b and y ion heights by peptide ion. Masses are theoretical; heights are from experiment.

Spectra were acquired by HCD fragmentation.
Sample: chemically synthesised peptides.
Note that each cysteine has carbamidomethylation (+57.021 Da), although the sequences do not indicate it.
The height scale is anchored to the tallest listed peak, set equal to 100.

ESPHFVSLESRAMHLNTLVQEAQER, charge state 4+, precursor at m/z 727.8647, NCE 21
175.119 : 7.0 <y1>
380.683 : 12.2 <y6 2+>
430.217 : 20.5 <y7 2+>
432.220 : 10.0 <y3>
503.257 : 28.0 <y4>
574.619 : 8.3 <b15 3+>
612.633 : 18.7 <b16 3+>
628.323 : 19.3 <y16 3+>
632.300 : 30.9 <y5>
635.315 : 8.1 <b11 2+>
646.316 : 44.8 <b17 3+>
684.011 : 45.3 <b18 3+>
717.034 : 71.0 <b19 3+>
738.043 : 9.8 <y19 3+>
759.720 : 18.8 <b20 3+>
760.358 : 100.0 <y6>
802.734 : 19.3 <b21 3+>
804.883 : 15.6 <b14 2+>
826.413 : 12.0 <b22 3+>
859.427 : 56.7 <y7>
861.425 : 14.9 <b15 2+>
898.465 : 21.7 <y15 2+>
968.970 : 7.8 <b17 2+>
1073.559 : 10.0 <y9>
1075.047 : 8.3 <b19 2+>

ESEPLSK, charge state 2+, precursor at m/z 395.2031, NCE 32
147.113 : 50.1 <y1>
217.082 : 9.9 <b2>
222.644 : 14.0 <y4 2+>
234.145 : 93.6 <y2>
347.229 : 21.7 <y3>
444.282 : 100.0 <y4>
573.324 : 5.4 <y5>
660.356 : 5.7 <y6>

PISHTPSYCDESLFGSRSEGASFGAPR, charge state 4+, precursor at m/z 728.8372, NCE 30
175.119 : 0.8 <y1>
211.144 : 2.7 <b2>
272.172 : 3.0 <y2>
274.153 : 1.2 <y5 2+>
298.176 : 0.7 <b3>
343.209 : 0.8 <y3>
360.687 : 3.3 <b7 2+>
400.230 : 9.3 <y4>
435.235 : 2.9 <b4>
442.219 : 0.9 <b8 2+>
522.234 : 1.5 <b9 2+>
536.283 : 10.8 <b5>
547.299 : 4.6 <y5>
579.748 : 13.4 <b10 2+>
611.302 : 2.7 <y12 2+>
634.331 : 5.0 <y6>
639.813 : 43.8 <y13 2+>
644.269 : 7.2 <b11 2+>
677.306 : 1.4 <y19 3+>
687.785 : 4.6 <b12 2+>
713.347 : 100.0 <y14 2+>
720.367 : 6.2 <b7>
762.389 : 4.6 <y8>
769.889 : 35.0 <y15 2+>
793.022 : 3.4 <y22 3+>
813.405 : 60.7 <y16 2+>
877.926 : 20.5 <y17 2+>
883.431 : 8.1 <b8>
901.401 : 1.3 <y25 3+>
935.440 : 35.3 <y18 2+>
939.096 : 1.3 <y26 3+>
978.464 : 2.4 <y10>
1015.455 : 16.7 <y19 2+>
1043.462 : 2.6 <b9>
1096.987 : 4.2 <y20 2+>
1140.005 : 1.0 <b21 2+>
1140.503 : 4.0 <y21 2+>
1158.488 : 3.5 <b10>
1189.029 : 4.9 <y22 2+>
1287.531 : 1.0 <b11>
1374.563 : 3.2 <b12>

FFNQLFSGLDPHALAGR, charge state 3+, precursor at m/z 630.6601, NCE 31
175.119 : 3.3 <y1>
232.140 : 6.2 <y2>
295.144 : 100.0 <b2>
303.178 : 11.5 <y3>
312.682 : 20.7 <y6 2+>
361.209 : 73.5 <y7 2+>
409.187 : 9.1 <b3>
416.262 : 13.7 <y4>
418.722 : 5.6 <y8 2+>
475.264 : 4.1 <y9 2+>
487.299 : 29.4 <y5>
503.775 : 16.9 <y10 2+>
537.246 : 8.6 <b4>
547.291 : 43.0 <y11 2+>
620.825 : 41.8 <y12 2+>
624.358 : 7.7 <y6>
650.330 : 5.9 <b5>
677.367 : 15.5 <y13 2+>
721.410 : 77.4 <y7>
741.397 : 2.9 <y14 2+>
798.418 : 3.7 <y15 2+>
836.437 : 16.1 <y8>
884.430 : 1.0 <b7>
949.521 : 5.1 <y9>
1006.543 : 9.3 <y10>
1093.575 : 16.7 <y11>
1240.643 : 10.2 <y12>
1353.727 : 3.4 <y13>

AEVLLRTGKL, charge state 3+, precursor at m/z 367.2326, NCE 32
132.102 : 100.0 <y1>
201.087 : 50.3 <b2>
260.197 : 32.4 <y2>
344.229 : 27.0 <y6 2+>
400.771 : 28.3 <y7 2+>
574.367 : 27.1 <y5>
687.451 : 87.9 <y6>
800.535 : 83.9 <y7>

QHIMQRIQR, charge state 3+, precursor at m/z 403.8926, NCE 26
175.119 : 8.5 <y1>
303.178 : 3.0 <y2>
350.714 : 11.6 <y5 2+>
379.209 : 1.0 <b3>
416.235 : 70.0 <y6 2+>
472.777 : 100.0 <y7 2+>
518.279 : 2.9 <b8 2+>
541.306 : 10.0 <y8 2+>

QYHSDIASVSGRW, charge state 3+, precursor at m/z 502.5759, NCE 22
205.097 : 0.5 <y1>
253.130 : 2.9 <y4 2+>
292.129 : 0.4 <b2>
302.664 : 7.1 <y5 2+>
316.127 : 2.6 <b5 2+>
346.180 : 5.1 <y6 2+>
372.669 : 7.8 <b6 2+>
381.698 : 2.2 <y7 2+>
408.188 : 8.8 <b7 2+>
418.220 : 22.8 <y3>
429.188 : 2.5 <b3>
451.704 : 8.1 <b8 2+>
501.238 : 1.4 <b9 2+>
505.252 : 100.0 <y4>
516.220 : 0.4 <b4>
544.754 : 2.3 <b10 2+>
604.320 : 23.7 <y5>
607.799 : 0.4 <y11 2+>
631.247 : 7.7 <b5>
651.315 : 1.7 <b12 2+>
691.352 : 42.8 <y6>
744.331 : 17.7 <b6>
762.389 : 7.0 <y7>
815.368 : 14.8 <b7>
902.400 : 13.8 <b8>
1001.469 : 0.4 <b9>

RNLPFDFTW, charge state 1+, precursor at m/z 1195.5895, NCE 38
205.097 : 2.4 <y1>
271.151 : 22.7 <b2>
306.145 : 6.1 <y2>
384.235 : 12.7 <b3>
628.357 : 12.5 <b5>
743.383 : 100.0 <b6>
812.361 : 3.3 <y6>
991.500 : 4.0 <b8>

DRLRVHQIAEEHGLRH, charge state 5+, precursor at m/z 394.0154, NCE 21
156.077 : 10.1 <y1>
241.645 : 7.7 <y4 2+>
259.821 : 5.6 <b6 3+>
271.164 : 1.7 <b4 2+>
302.507 : 27.2 <b7 3+>
310.175 : 8.3 <y5 2+>
312.178 : 2.2 <y2>
316.826 : 2.5 <y8 3+>
320.698 : 0.9 <b5 2+>
340.202 : 4.9 <b8 3+>
354.521 : 1.6 <y9 3+>
363.881 : 6.0 <b9 3+>
374.696 : 11.2 <y6 2+>
385.219 : 2.4 <b3>
389.228 : 100.0 <b6 2+>
397.207 : 8.1 <y10 3+>
406.895 : 6.4 <b10 3+>
425.262 : 3.8 <y3>
439.217 : 15.0 <y7 2+>
449.909 : 4.2 <b11 3+>
453.257 : 56.3 <b7 2+>
474.736 : 82.7 <y8 2+>
482.283 : 24.8 <y4>
495.595 : 1.9 <b12 3+>
509.799 : 8.3 <b8 2+>
531.278 : 15.9 <y9 2+>
545.317 : 5.0 <b9 2+>
595.307 : 2.3 <y10 2+>
609.839 : 7.6 <b10 2+>
619.342 : 2.7 <y5>
674.360 : 3.0 <b11 2+>
748.385 : 1.1 <y6>

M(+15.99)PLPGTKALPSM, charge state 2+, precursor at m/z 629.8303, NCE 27
150.058 : 5.8 <y1>
237.090 : 10.5 <y2>
245.095 : 35.3 <b2>
334.143 : 47.8 <y3>
358.180 : 60.4 <b3>
447.227 : 3.5 <y4>
451.244 : 10.1 <y9 2+>
507.786 : 9.8 <y10 2+>
555.305 : 4.6 <b11 2+>
804.428 : 4.8 <y8>
901.481 : 100.0 <y9>
925.518 : 30.7 <b9>
1014.565 : 8.2 <y10>
1111.618 : 4.8 <y11>

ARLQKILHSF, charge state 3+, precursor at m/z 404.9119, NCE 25
166.086 : 32.7 <y1>
228.146 : 8.7 <b2>
235.148 : 2.2 <b4 2+>
253.118 : 36.6 <y2>
299.195 : 4.2 <b5 2+>
308.676 : 8.3 <y5 2+>
341.230 : 12.7 <b3>
355.737 : 21.0 <b6 2+>
372.724 : 3.9 <y6 2+>
390.177 : 19.0 <y3>
412.279 : 4.6 <b7 2+>
469.288 : 34.7 <b4>
480.809 : 100.0 <b8 2+>
503.261 : 26.2 <y4>
524.325 : 26.5 <b9 2+>
597.383 : 36.0 <b5>
616.345 : 21.8 <y5>
710.467 : 2.5 <b6>
744.440 : 9.1 <y6>
823.551 : 3.9 <b7>

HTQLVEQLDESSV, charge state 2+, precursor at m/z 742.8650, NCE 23
118.086 : 7.1 <y1>
205.118 : 66.5 <y2>
239.114 : 5.5 <b2>
292.150 : 44.5 <y3>
367.172 : 7.0 <b3>
418.717 : 12.9 <b7 2+>
421.193 : 9.3 <y4>
475.259 : 28.2 <b8 2+>
480.257 : 22.5 <b4>
532.772 : 37.1 <b9 2+>
536.220 : 20.6 <y5>
579.325 : 100.0 <b5>
597.293 : 61.4 <b10 2+>
640.810 : 31.1 <b11 2+>
649.304 : 14.0 <y6>
708.367 : 57.6 <b6>
777.362 : 16.5 <y7>
836.426 : 62.2 <b7>
906.405 : 27.1 <y8>
949.510 : 96.3 <b8>
1005.474 : 5.1 <y9>
1064.537 : 51.5 <b9>
1193.580 : 76.0 <b10>
1280.612 : 58.1 <b11>
1367.644 : 7.2 <b12>